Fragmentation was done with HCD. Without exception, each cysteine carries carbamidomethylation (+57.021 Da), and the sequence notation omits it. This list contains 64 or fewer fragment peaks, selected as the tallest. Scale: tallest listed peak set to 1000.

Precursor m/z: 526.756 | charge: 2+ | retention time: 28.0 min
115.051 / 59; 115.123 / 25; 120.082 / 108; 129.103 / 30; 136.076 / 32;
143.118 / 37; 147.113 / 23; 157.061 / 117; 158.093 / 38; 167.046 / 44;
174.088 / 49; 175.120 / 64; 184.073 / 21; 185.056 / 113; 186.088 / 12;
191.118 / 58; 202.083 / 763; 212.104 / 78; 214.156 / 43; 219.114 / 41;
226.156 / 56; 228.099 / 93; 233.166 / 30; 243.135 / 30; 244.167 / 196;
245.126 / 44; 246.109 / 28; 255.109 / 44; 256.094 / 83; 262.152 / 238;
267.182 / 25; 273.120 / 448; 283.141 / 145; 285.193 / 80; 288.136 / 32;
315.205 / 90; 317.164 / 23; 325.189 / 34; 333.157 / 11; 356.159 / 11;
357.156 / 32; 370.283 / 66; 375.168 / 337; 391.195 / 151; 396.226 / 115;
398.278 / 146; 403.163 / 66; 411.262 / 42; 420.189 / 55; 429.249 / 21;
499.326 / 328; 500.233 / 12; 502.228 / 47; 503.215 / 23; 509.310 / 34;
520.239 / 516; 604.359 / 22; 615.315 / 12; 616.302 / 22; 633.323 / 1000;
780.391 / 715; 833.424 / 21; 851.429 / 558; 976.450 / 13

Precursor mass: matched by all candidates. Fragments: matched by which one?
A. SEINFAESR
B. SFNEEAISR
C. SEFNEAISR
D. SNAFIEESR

D
A count of matched b and y ions gives 3 for A, 2 for B, 2 for C and 11 for D.

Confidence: firm
Annotation:
imm F: 120.08
y1-NH3: 158.09
a2: 174.09
y1: 175.12
b2-H2O: 184.07
b2-NH3: 185.06
internal NA: 186.09
internal AF-CO: 191.12
b2: 202.08
internal AF: 219.11
internal IE: 243.14
a3: 245.13
b3-H2O: 255.11
b3-NH3: 256.09
y2: 262.15
b3: 273.12
y5++: 317.16
internal NAF: 333.16
y3: 391.20
b4-NH3: 403.16
b4: 420.19
y4-H2O: 502.23
y4-NH3: 503.22
y4: 520.24
y5-H2O: 615.32
y5-NH3: 616.30
y5: 633.32
y6: 780.39
y7-H2O: 833.42
y7: 851.43